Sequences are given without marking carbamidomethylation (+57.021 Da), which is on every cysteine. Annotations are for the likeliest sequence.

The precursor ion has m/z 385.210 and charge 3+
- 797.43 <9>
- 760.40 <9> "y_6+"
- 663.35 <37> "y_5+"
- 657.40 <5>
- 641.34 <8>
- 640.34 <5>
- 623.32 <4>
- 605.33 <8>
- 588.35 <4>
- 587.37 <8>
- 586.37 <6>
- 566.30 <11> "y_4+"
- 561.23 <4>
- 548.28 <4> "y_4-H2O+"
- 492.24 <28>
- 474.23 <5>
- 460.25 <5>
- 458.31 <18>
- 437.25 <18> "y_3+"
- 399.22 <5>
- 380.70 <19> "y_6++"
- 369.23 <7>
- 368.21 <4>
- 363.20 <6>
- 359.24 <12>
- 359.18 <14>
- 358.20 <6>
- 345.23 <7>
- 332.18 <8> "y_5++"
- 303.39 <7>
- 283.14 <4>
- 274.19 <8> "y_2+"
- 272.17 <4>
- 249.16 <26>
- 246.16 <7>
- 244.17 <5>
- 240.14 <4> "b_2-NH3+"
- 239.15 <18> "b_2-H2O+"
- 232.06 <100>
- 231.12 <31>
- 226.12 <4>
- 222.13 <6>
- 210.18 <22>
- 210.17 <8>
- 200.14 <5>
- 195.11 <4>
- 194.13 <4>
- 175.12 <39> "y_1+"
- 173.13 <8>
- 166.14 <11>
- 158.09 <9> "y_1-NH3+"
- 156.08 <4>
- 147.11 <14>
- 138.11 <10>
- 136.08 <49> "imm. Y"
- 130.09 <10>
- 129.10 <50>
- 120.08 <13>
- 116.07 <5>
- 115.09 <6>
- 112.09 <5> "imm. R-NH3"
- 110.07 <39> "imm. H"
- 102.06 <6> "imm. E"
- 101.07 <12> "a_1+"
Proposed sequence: QKHPPEYVR (prob. 99%)
Mods: none
Monoisotopic mass: 1152.6040 Da
Bond coverage: 6 of 8
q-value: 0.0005
Protein: asparagine--tRNA ligase (AsnRS-m, Q7JZR5)
Position in protein: 114-122
Protein's organism: Drosophila melanogaster
Neutral mass: 1152.608 Da
Stretches of unproven order: Q1-H3

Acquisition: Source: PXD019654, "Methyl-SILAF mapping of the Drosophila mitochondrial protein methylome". Sample: Drosophila melanogaster. The peptides come from proteins digested with trypsin. Which fragmentation method? HCD.